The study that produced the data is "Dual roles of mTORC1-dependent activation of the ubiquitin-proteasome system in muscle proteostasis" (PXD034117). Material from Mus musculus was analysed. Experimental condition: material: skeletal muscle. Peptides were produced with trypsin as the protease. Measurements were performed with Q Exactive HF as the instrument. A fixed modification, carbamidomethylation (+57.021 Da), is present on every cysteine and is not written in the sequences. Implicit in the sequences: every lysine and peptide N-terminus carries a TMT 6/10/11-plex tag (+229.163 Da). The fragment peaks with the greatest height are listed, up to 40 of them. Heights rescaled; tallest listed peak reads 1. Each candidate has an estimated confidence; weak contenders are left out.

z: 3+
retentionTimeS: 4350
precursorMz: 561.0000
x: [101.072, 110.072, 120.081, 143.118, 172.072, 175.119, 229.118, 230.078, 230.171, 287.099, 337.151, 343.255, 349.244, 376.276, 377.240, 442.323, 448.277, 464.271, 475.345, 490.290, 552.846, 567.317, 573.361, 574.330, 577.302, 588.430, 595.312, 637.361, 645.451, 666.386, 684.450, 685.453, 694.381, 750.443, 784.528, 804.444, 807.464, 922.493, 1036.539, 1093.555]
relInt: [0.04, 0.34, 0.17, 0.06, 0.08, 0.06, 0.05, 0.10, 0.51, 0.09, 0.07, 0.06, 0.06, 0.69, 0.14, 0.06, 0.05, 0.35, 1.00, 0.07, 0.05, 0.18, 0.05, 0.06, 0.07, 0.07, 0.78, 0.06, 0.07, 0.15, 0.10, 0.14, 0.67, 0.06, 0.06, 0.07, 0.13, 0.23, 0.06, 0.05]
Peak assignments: 376.276 is y1; 475.345 is y2; 588.430 is y3; 645.451 is y4; 377.240 is b1; 464.271 is b2; 595.312 is b3; 694.381 is b4; 807.464 is b5; 922.493 is b6; 1036.539 is b7; 1093.555 is b8; 577.302 is b3-18; 349.244 is a1; 567.317 is a3; 666.386 is a4; 172.072 is internal NG; 229.118 is internal ID; 230.078 is internal DN; 287.099 is internal DNG; 120.081 is imm(F); 230.171 is tag ion
Interpretation: FSMVIDNGIVK
Probability correct: 99%
Modified residues: only the fixed ones
Error: +5.7 ppm
Share of listed intensity explained: 79%
Cleavages seen: 10 of 10
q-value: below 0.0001
Residues whose order the peaks leave open: none